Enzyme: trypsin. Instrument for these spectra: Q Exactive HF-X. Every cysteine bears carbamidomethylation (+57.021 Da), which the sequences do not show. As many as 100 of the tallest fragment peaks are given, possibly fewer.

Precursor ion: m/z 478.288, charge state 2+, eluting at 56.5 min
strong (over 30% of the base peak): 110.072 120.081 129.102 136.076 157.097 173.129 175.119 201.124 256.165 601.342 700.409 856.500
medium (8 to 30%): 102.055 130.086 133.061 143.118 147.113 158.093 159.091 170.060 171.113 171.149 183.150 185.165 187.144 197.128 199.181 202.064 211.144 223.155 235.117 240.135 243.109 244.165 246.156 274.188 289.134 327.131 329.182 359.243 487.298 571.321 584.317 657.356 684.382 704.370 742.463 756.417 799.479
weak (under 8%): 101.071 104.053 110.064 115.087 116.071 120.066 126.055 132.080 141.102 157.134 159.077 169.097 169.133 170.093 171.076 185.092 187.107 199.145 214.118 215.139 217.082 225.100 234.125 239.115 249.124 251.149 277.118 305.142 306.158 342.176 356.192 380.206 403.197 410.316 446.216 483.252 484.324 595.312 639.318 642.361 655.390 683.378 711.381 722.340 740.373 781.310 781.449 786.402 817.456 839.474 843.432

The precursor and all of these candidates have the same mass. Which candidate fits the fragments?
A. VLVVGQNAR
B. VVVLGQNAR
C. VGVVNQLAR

Answer: C
Matches (b and y ions) = 4 for A, 5 for B and 10 for C.

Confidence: 0.99
What each peak is:
101.071	Q immonium
129.102	a2
157.097	b2
158.093	y1-NH3
175.119	y1
246.156	y2
256.165	b3
342.176	int VNQ
356.192	int NQL
359.243	y3
487.298	y4
584.317	y5-NH3
601.342	y5
683.378	y6-NH3
700.409	y6
799.479	y7
839.474	y8-NH3
856.500	y8